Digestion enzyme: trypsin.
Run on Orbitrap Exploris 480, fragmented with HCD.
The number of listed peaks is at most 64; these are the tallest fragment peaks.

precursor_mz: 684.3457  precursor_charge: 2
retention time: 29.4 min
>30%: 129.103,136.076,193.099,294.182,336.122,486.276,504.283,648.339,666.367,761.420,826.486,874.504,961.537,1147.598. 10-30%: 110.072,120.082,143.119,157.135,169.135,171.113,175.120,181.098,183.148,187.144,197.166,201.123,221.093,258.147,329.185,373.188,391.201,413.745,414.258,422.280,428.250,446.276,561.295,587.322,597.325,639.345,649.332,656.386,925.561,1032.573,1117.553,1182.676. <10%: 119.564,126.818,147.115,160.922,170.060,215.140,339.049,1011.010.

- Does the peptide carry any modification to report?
  No, there is none to report.

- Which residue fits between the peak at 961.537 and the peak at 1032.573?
  Here the gap is 71.036, a match for alanine (A) with its residue mass of 71.037.

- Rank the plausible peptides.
  1. GYDASLLSDGTLR 0.99

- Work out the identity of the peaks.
  136.08 -> Imm-Y | 175.12 -> y1 | 193.10 -> a2 | 221.09 -> b2 | 336.12 -> b3 | 446.28 -> y4 | 561.30 -> y5 | 648.34 -> y6 | 761.42 -> y7 | 874.50 -> y8 | 961.54 -> y9 | 1032.57 -> y10 | 1147.60 -> y11

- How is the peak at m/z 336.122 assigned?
  The peak at m/z 336.122 comes from b3, that is, the first 3 residues (GYD), charge 1+.

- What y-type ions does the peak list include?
  y1, y4, y5, y6, y7, y8, y9, y10 and y11.

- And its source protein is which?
  ATPase (C3Y92_17605, A0A4P6HRT3, Solidesulfovibrio carbinolicus), residues 289 to 301.

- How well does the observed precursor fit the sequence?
  Theoretical m/z 684.3437; mass error +2.9 ppm.